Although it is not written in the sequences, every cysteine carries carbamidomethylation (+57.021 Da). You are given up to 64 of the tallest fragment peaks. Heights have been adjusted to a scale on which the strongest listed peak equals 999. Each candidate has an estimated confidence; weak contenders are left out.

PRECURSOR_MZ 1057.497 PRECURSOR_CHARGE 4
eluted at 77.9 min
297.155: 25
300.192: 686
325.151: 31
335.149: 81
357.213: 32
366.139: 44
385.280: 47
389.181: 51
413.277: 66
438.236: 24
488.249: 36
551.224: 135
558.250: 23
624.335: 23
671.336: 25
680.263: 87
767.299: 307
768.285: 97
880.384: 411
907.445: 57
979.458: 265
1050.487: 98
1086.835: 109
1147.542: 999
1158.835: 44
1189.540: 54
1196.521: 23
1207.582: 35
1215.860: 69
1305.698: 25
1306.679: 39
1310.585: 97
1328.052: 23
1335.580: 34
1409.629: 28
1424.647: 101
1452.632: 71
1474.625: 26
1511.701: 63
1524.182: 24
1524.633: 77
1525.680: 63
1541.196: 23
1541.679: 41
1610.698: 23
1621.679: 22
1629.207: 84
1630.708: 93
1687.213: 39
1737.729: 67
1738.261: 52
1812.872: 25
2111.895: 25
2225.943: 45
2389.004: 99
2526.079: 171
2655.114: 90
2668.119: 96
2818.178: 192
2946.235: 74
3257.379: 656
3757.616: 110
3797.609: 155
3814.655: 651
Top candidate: SVLIGNGLTDPLTQYEHYRPMACGEGGYPAVLSESECR
Estimated confidence: very strong, 99%
Monoisotopic mass: 4225.9507 Da
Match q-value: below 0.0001
Species: Sordaria macrospora
Ion assignments: 335.149 [y2], 551.224 [y4], 680.263 [y5], 767.299 [y6], 880.384 [y7], 979.458 [y8], 1050.487 [y9], 1147.542 [y10], 1310.585 [y11], 1424.647 [y13], 1610.698 [y15], 2225.943 [y20], 2389.004 [y21], 2526.079 [y22], 2655.114 [y23], 1328.052 [y23(2+)], 2818.178 [y24], 1409.629 [y24(2+)], 2946.235 [y25], 1524.182 [y26(2+)], 3257.379 [y28], 1629.207 [y28(2+)], 3757.616 [y33], 3814.655 [y34], 300.192 [b3], 413.277 [b4], 3797.609 [y34-NH3], 624.335 [b7-NH3], 385.280 [a4], 389.181 [internal GYPA]

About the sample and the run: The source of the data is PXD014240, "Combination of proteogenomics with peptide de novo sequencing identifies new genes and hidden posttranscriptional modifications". Taxonomy: Sordaria macrospora. Sample conditions: strain: R19027 (wild type); genotype: wild type; genome: PRJNA391581; material: mycelium; time: 7 days; medium: BMM liquid medium; method: trypsin digestion, pH 8. Peptides were generated by digestion with trypsin.